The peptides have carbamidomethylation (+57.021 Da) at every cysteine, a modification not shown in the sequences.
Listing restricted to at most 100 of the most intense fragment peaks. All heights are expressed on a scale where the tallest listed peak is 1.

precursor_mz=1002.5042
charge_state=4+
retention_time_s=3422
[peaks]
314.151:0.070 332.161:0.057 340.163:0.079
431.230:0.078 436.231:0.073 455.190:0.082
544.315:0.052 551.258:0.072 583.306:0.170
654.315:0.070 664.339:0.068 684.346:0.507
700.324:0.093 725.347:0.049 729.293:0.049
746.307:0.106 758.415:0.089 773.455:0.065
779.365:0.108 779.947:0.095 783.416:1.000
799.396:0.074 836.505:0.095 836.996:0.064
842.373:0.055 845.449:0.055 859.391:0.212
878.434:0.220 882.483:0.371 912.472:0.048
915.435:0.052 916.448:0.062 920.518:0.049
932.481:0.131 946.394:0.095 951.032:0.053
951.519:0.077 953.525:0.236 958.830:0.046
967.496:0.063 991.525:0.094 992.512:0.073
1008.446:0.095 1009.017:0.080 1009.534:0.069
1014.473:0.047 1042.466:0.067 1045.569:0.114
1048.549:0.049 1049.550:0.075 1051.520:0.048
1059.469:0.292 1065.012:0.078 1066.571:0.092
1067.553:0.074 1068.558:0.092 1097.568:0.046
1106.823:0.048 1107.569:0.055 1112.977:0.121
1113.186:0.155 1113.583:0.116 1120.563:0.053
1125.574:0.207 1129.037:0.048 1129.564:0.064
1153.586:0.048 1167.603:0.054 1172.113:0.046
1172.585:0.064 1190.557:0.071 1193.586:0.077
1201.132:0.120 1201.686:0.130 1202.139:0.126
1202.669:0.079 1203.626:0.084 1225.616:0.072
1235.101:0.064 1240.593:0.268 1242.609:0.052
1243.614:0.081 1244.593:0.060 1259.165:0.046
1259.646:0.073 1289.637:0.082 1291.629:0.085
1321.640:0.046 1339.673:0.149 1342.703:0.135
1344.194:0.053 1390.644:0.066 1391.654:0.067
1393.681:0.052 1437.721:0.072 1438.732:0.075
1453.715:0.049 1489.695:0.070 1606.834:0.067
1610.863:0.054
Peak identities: 314.151 = int. PSF-H2O | 332.161 = int. PSF | 340.163 = int. PGAN | 431.230 = int. PSFV | 436.231 = y(3) | 455.190 = int. PGAND | 544.315 = int. PSFVI | 583.306 = y(4) | 684.346 = y(5) | 783.416 = y(6) | 882.483 = y(7) | 946.394 = b(9) | 953.525 = y(8) | 1042.466 = b(10)-NH3 | 1051.520 = y(9)-NH3 | 1059.469 = b(10) | 1068.558 = y(9) | 1107.569 = y(10)-H2O | 1125.574 = y(10) | 1153.586 = y(22)²⁺ | 1240.593 = y(11) | 1259.646 = y(24)²⁺ | 1321.640 = y(12)-H2O | 1339.673 = y(12) | 1390.644 = b(13) | 1391.654 = b(13) M+1 | 1489.695 = b(14) | 1606.834 = y(15)
Shortlist:
1. AEPGANDQYLPSFVIVDDNGKAVGPIVDGDAVVTFNFR, probability 0.90
Modified residues: none | Elemental formula: C180H272N46O58 | Error: +3.2 ppm | Explained intensity: 44% | Cleavages seen: 16 of 37 | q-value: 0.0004 | Source protein: Probable 2,3-bisphosphoglycerate-independent phosphoglycerate mutase 2 (PGM2, Q9M9K1) | Protein positions: 250-287 | Protein's organism: Arabidopsis thaliana | Observed mass: 4005.988 Da

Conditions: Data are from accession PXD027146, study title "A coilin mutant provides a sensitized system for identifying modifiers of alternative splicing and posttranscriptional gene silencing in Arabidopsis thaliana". The biological material was derived from Arabidopsis thaliana. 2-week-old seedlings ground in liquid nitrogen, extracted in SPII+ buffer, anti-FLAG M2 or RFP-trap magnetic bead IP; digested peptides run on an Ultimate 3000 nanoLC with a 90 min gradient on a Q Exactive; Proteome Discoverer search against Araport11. Conditions of this sample: strain: Col-0; material: seedlings; time: 2 weeks old. Protein cleavage by trypsin. Setup: Q Exactive, HCD.